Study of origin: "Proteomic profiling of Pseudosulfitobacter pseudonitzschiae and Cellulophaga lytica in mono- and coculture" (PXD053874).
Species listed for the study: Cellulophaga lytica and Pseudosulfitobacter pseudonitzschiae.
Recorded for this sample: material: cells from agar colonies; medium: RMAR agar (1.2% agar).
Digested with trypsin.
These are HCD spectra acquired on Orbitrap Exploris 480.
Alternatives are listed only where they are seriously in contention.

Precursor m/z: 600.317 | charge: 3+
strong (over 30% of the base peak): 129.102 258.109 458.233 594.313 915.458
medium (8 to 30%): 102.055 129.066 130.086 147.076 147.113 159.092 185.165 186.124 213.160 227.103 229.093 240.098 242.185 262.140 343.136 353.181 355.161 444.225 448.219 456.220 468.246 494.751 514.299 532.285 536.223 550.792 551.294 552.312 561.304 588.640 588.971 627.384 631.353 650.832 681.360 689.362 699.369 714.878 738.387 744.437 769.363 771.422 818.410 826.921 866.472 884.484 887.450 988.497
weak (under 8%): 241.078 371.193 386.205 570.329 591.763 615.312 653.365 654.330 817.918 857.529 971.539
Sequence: EQLKAEGKPEQIWDK 99%
PTMs: none | Bond coverage: 12 of 14 | Species: Cellulophaga lytica | Stretches of unproven order: E1-Q2, G7-K8
Annotation: 102.055 a1; 129.102 y1-H2O; 130.086 y1-NH3; 147.113 y1; 159.092 immonium W; 186.124 GK internal; 227.103 PE internal; 240.098 b2-H2O; 242.185 LK internal; 258.109 b2; 262.140 y2; 353.181 b3-H2O; 355.161 PEQ internal; 371.193 b3; 386.205 KAEG internal; 448.219 y3; 458.233 y7²⁺; 468.246 PEQI internal; 550.792 y9²⁺; 551.294 y9²⁺ M+1; 552.312 b5-H2O; 561.304 y4; 570.329 b5; 594.313 p-H2O³⁺; 615.312 y10²⁺; 650.832 y11²⁺; 681.360 b6-H2O; 689.362 y5; 699.369 b6; 714.878 y12²⁺; 771.422 y13²⁺; 817.918 b14-H2O²⁺; 818.410 y6; 826.921 b14²⁺; 866.472 b8-H2O; 884.484 b8; 915.458 y7